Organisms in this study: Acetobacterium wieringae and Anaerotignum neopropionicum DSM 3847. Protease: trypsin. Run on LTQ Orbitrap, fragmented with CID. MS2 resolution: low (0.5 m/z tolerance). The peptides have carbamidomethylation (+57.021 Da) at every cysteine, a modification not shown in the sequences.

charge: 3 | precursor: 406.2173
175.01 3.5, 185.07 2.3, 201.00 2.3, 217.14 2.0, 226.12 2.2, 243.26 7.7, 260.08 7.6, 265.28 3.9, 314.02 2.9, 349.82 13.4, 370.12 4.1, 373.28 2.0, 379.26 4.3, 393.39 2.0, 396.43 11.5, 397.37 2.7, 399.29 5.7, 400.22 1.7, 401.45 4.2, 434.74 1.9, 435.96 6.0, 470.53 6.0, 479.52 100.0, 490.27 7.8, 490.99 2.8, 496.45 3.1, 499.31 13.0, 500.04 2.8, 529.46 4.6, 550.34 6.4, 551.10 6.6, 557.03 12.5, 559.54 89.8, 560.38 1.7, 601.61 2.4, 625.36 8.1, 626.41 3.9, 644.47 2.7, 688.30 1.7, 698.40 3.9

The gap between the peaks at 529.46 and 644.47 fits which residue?
Observed difference: 115.01. Matching residue: aspartate (D). Residue mass: 115.03.

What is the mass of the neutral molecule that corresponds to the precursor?
The value is 1215.630 Da, the product of (m/z − 1.00728) and 3.

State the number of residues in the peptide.
A total of 10 residues.

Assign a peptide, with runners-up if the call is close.
VCSLLDKPER, probability 0.99

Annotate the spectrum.
260.08 [b2], 379.26 [y6++], 435.96 [y7++], 479.52 [y8++], 529.46 [y4], 559.54 [y9++], 644.47 [y5], 688.30 [b6]

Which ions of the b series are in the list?
b2 and b6.

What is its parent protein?
Hypoxanthine phosphoribosyltransferase (hpt, A0ABY6HFS5, Acetobacterium wieringae), residues 124 to 133.

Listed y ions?
y4, y5, y6, y7, y8 and y9.